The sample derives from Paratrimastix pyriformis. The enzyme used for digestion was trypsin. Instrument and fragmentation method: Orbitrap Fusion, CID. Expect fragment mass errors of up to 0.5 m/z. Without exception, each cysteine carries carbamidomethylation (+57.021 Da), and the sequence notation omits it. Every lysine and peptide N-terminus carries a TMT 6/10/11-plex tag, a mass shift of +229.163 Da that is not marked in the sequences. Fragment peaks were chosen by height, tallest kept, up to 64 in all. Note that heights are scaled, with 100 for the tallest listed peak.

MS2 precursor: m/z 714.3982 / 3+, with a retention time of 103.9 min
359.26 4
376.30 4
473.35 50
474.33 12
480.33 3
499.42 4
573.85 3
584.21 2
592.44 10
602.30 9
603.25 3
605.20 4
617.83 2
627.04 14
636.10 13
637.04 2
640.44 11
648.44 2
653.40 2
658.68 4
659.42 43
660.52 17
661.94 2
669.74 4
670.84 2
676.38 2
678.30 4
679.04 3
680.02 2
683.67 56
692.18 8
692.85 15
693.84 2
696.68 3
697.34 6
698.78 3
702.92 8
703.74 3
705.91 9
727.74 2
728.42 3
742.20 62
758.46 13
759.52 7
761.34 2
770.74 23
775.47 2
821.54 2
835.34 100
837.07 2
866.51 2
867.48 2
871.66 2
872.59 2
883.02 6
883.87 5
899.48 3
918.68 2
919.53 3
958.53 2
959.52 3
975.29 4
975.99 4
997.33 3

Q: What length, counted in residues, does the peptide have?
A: The peptide is 14 residues long.

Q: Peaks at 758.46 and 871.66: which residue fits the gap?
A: Measured gap 113.20 versus residue mass 113.08: a match to leucine or isoleucine (L/I).

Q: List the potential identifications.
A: LHPEYQWSLVGEPK
How sure: almost certain

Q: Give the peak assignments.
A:
y(1)-17	359.26
y(1)	376.30
y(2)	473.35
y(2) 13C	474.33
b(2)	480.33
b(7)^2	592.44
y(3)	602.30
y(3) 13C	603.25
b(8)-18^2	627.04
b(8)^2	636.10
y(4)	659.42
y(4) 13C	660.52
b(9)^2	692.85
b(10)^2	742.20
y(5)	758.46
y(5) 13C	759.52
b(11)^2	770.74
b(12)^2	835.34
y(6)	871.66
y(6) 13C	872.59
y(7)	958.53

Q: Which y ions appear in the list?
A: y1, y2, y3, y4, y5, y6 and y7.

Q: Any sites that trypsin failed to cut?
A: No missed sites.